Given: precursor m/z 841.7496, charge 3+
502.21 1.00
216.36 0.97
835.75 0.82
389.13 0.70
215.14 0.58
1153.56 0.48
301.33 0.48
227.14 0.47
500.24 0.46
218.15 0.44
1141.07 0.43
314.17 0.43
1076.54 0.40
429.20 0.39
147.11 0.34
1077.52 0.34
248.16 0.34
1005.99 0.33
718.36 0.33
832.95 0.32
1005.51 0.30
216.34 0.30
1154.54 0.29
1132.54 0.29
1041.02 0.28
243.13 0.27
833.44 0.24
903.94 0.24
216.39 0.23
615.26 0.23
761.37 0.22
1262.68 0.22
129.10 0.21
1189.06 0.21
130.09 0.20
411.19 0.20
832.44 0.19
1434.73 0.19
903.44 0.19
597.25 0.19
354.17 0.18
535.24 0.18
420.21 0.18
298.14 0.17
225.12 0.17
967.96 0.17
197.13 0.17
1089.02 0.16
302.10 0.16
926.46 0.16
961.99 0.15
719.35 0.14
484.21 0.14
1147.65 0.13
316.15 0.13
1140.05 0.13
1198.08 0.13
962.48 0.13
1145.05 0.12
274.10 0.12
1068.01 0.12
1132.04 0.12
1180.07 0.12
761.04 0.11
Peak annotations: 147.11 = y1, 218.15 = y2, 718.36 = y6, 926.46 = y15^2, 961.99 = y16^2, 1005.51 = y17^2, 1041.02 = y18^2, 1076.54 = y19^2, 1141.07 = y20^2, 761.04 = y20^3, 243.13 = b2, 903.44 = b16^2, 967.96 = b17^2, 1089.02 = b19^2, 1153.56 = b20^2, 1189.06 = b21^2, 129.10 = y1-H2O, 130.09 = y1-NH3, 1068.01 = y19-NH3^2, 1132.04 = y20-H2O^2, 1132.54 = y20-NH3^2, 225.12 = b2-H2O, 354.17 = b3-H2O, 1145.05 = b20-NH3^2, 1180.07 = b21-H2O^2, 215.14 = a2, 835.75 = prec-H2O^3, 298.14 = int. APE, 314.17 = int. LEA, 761.37 = y20^3+i, 903.94 = b16^2+i
Candidate: ELEAASAPEERTRLHDELEEAK
Posterior probability: 99%
Chemical formula: C105H171N31O41
Precursor error: +0.8 ppm
From protein: Eukaryotic translation initiation factor 4 gamma 3 (Eif4g3, Q80XI3)
Location: 856-877
Protein's organism: Mus musculus
Order taken from the database: E1-L2, P8-D16, L18-E19

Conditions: The sample analysed here came from Mus musculus. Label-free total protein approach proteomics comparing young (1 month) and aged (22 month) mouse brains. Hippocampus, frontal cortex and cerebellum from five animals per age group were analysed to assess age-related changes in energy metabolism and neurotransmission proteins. Sample conditions: strain: C57BL/10J; extract: SDS lysate, MED FASP LysC and trypsin digest. The protein sample was treated with trypsin for digestion. Setup: Q Exactive HF, HCD.